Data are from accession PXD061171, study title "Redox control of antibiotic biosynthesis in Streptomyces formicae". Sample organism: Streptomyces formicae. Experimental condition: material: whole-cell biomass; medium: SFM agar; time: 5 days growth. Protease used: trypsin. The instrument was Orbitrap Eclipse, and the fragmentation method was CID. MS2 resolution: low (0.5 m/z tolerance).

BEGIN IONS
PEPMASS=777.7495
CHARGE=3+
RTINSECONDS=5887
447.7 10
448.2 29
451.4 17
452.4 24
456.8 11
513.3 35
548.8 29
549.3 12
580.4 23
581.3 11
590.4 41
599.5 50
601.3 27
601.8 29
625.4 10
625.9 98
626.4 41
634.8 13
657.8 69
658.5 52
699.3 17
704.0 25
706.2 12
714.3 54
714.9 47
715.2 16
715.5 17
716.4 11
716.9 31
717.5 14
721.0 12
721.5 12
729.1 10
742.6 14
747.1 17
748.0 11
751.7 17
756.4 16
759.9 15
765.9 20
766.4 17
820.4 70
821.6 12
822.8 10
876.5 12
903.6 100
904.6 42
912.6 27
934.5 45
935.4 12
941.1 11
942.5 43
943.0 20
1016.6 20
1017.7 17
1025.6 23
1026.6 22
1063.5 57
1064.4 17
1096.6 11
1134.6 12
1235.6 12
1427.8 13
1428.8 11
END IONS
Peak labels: 625.9 [b9-H2O(2+)], 820.4 [y7], 1063.5 [y9], 599.5 [b8(2+)], 934.5 [y8], 942.5 [b14(2+)], 513.3 [b6(2+)], 448.2 [y4], 912.6 [b5], 1025.6 [b6], 1064.4 [y9+i], 699.3 [b10(2+)], 756.4 [b11(2+)], 759.9 [y14(2+)], 634.8 [b9(2+)], 821.6 [y7+i], 935.4 [y8+i], 1235.6 [y11], 1134.6 [y10], 1096.6 [b7]
Leading candidate: (+304.21)-YLMTVIATAENPQFSVSR
Confidence in the match: 99%
Could also be: none
Modified residues: a TMTpro tag on the N-terminus
Molecular formula: C98[13C]7H168N24[15N]2O31S
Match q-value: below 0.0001
Source protein: Probable nicotinate-nucleotide adenylyltransferase (nadD, A0A291Q7P5)
Observed mass: 2330.227 Da